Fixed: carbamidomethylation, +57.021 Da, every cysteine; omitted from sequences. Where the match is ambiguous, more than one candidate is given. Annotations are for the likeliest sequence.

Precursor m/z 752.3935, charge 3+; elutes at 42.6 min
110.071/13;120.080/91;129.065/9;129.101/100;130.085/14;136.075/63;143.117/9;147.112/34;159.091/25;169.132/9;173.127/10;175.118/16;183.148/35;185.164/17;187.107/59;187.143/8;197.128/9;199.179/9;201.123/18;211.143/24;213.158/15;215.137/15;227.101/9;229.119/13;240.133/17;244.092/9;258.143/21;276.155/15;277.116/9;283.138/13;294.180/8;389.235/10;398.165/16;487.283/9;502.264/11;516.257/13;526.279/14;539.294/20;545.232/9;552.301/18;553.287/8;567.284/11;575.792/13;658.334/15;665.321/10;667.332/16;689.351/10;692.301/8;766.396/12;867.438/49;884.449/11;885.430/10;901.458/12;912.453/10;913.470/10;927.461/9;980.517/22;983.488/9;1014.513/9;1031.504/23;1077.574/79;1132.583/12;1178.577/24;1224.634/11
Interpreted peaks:
147.112: y1
276.155: y2
389.235: y3
552.301: y4
667.332: y5
766.396: y6
867.438: y7
980.517: y8
1077.574: y9
539.294: y9++
1224.634: y10
258.143: b2
487.283: b4
884.449: b8
1031.504: b9
516.257: b9++
1178.577: b10
129.101: y1-H2O
130.085: y1-NH3
240.133: b2-H2O
173.127: int(TV-CO)
183.148: int(PL-CO)
187.143: int(LT-CO)
197.128: int(LT-H2O)
201.123: int(TV)
211.143: int(PL)
215.137: int(LT)
244.092: int(QD)
283.138: int(PGQ)
398.165: int(PGQD)
545.232: int(PGQDF)
689.351: int(PLTVDY)
692.301: int(PGQDFF)
120.080: imm. F
136.075: imm. Y
Candidates:
* KETKPGQDFFPLTVDYIEK (prob. 0.99)
Monoisotopic mass: 2254.1522 Da; Error: +2.9 ppm; Matched intensity: 69%; Backbone bonds with an ion: 13 of 18; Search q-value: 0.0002; Stretches of unproven order: K1-E2, T3-K4, P5-D8

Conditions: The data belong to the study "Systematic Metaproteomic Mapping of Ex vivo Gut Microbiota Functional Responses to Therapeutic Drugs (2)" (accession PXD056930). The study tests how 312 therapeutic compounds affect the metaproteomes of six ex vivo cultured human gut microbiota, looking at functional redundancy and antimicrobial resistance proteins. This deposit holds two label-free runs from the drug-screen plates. Experimental condition: organism: human gut metagenome; material: feces (ex vivo cultured gut microbiota). Proteins were proteolysed with trypsin. Tandem mass spectra were obtained on Orbitrap Exploris 480 by means of HCD fragmentation.